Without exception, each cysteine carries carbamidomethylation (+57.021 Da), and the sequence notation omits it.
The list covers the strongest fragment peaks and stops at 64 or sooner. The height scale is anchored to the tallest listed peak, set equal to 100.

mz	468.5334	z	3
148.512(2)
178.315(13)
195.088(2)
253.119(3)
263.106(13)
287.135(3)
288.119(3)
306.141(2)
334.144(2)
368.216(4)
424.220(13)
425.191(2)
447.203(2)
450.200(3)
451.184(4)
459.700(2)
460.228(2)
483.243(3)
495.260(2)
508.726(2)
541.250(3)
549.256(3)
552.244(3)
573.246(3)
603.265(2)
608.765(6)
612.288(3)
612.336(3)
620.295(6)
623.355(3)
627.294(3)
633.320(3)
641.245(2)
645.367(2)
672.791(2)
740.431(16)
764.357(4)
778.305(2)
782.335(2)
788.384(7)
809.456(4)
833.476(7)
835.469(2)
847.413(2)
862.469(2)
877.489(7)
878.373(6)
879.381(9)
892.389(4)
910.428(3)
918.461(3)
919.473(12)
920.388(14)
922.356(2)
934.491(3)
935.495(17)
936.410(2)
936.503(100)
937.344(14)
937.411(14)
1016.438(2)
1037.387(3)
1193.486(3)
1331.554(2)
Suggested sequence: GHRDSGHHDEAW
Confidence in the match: 0.90
Elemental formula: C58H78N22O20; Monoisotopic mass: 1402.5763 Da; Share of listed intensity explained: 11%; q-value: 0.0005; Species: Homo sapiens
Labelled peaks: 195.088 = b2, 368.216 = c3, 483.243 = c4, 508.726 = c9++, 573.246 = c10++, 608.765 = c11++, 627.294 = c6, 641.245 = z5, 764.357 = c7, 778.305 = z6, 922.356 = z8, 1016.438 = c9, 1037.387 = z9, 1193.486 = z10, 1331.554 = z11+H

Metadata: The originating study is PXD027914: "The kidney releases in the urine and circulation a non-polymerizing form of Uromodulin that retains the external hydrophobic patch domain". Species sampled: Homo sapiens. Experimental condition: method: Orbitrap Fusion Lumos, chymotrypsin digest, EThcD. Protein digestion was performed with chymotrypsin. Spectra were acquired by EThcD fragmentation.